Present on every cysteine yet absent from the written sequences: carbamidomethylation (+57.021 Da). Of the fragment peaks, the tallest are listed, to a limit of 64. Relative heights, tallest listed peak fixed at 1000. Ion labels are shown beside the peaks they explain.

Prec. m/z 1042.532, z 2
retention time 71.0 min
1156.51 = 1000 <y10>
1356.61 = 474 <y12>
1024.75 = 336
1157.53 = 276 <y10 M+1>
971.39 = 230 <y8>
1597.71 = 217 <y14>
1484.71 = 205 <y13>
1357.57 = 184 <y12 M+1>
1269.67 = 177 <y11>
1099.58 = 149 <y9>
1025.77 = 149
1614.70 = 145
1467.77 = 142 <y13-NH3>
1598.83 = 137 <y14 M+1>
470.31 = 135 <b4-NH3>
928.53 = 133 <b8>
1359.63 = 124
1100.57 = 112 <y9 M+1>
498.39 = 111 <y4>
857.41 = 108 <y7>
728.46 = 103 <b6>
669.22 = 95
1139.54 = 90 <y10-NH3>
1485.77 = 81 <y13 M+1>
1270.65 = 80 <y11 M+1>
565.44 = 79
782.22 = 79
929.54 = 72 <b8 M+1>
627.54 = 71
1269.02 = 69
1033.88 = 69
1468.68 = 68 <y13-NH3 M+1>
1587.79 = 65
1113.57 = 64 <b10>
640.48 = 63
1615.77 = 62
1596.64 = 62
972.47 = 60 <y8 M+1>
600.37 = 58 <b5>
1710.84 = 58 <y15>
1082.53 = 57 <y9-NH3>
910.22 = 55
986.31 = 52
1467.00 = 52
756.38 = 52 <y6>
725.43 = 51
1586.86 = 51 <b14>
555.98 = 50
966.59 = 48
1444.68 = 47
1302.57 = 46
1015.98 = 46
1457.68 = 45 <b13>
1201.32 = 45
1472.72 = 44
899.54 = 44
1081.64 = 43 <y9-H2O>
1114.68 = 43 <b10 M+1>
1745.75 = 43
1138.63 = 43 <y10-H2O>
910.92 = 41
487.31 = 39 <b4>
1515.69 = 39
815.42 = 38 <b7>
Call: YPLLLQSIGQNTEESTER(+6)
Est. probability: 99%
Modifications: a heavy SILAC label on R18 | Elemental formula: C83[13C]6H144N24O33 | Matched intensity: 69% | Backbone bonds with an ion: 12 of 17 | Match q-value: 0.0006 | Source protein: Rho guanine nucleotide exchange factor 1 (Arhgef1, Q61210) | Species: Mus musculus | Measured neutral mass: 2083.049 Da | Residues the ladder does not order: Y1-L3, S15-R18

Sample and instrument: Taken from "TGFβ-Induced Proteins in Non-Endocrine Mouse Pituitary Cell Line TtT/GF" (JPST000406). Origin (species): Mus musculus. Sample conditions: strain: TtT/GF; material: cultured cells; silac mix: vehicle (light) and SB431542 TGFβ receptor I inhibitor (heavy); fraction: fraction 3. Protein cleavage by trypsin. Instrument of acquisition: LTQ Orbitrap. Fragments were measured at unit resolution, so match them within 0.5 m/z.